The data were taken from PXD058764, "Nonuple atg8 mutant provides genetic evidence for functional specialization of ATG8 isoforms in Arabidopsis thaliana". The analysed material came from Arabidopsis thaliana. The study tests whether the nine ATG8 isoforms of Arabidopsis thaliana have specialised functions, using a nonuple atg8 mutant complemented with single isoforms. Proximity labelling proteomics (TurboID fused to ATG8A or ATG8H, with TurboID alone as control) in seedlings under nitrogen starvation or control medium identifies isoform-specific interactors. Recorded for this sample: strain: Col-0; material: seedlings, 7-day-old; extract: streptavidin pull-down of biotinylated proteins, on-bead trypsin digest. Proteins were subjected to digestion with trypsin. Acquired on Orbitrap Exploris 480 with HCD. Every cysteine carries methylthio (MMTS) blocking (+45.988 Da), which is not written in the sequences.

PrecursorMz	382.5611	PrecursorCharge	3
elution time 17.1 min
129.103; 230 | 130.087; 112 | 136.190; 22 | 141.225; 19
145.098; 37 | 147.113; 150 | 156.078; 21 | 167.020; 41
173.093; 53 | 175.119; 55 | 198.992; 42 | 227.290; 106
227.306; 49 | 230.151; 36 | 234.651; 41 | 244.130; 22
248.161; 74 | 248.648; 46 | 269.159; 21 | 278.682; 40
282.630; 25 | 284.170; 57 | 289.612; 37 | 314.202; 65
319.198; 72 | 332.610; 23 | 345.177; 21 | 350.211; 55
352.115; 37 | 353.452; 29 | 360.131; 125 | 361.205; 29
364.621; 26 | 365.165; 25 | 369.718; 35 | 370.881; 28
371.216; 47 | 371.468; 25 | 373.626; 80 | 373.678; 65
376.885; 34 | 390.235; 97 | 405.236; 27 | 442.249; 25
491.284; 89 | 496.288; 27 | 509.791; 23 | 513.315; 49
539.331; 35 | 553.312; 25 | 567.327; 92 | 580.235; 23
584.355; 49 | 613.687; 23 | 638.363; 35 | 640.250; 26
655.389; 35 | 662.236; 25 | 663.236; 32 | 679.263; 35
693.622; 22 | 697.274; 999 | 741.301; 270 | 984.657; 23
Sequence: KRVEAATAATK, 0.99
Modifications: none
Molecular formula: C48H88N16O16
Precursor error: +4.4 ppm
Explained intensity: 33%
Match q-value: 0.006
Order taken from the database: K1-E4
Peak annotations:
  129.103 y1-H2O
  147.113 y1
  130.087 y1-NH3
  390.235 y4
  567.327 b5-NH3
  491.284 y5
  248.161 y2
  319.198 y3
  284.170 b5-NH3++
  513.315 b4
  584.355 b5
  248.648 b4-NH3++
  230.151 y2-H2O
  655.389 b6
  369.718 b7-H2O++
  638.363 b6-NH3
  376.885 parent-NH3+++
  496.288 b4-NH3
  405.236 b8-H2O++
  244.130 internal AAT
  345.177 internal TAAT